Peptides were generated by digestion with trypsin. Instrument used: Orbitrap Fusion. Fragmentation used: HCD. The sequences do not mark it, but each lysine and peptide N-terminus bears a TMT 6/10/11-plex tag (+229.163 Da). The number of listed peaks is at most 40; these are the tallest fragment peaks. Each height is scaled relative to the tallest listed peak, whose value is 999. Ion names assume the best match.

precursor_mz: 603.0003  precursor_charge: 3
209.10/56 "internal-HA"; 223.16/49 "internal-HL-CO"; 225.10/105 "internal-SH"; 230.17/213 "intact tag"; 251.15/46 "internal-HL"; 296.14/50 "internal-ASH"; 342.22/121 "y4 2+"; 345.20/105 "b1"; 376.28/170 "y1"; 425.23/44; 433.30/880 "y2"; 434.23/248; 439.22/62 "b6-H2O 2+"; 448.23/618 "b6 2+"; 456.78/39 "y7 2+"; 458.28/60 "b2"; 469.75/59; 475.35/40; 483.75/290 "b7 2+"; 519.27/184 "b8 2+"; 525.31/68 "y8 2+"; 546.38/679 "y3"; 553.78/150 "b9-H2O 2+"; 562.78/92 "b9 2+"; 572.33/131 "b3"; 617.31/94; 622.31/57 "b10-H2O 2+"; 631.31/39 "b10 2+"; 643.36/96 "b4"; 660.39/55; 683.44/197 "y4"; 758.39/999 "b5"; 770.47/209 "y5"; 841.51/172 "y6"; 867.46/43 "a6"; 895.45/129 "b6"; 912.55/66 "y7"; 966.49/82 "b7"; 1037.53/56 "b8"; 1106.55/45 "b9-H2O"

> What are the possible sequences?
DLNADHAASHLGK
Estimated confidence: confident

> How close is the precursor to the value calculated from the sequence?
A theoretical m/z of 603.0003 puts the error at 0.0 ppm.

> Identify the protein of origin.
NADH dehydrogenase (ubiquinone) complex I, assembly factor 6 homolog (sicily, Q9VYS5), residues 197 to 209.

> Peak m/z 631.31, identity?
m/z 631.31 = b10 2+; the first 10 residues (DLNADHAASH), charge 2+.

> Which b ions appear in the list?
b1, b2, b3, b4, b5, b6, b7, b8, b9 and b10.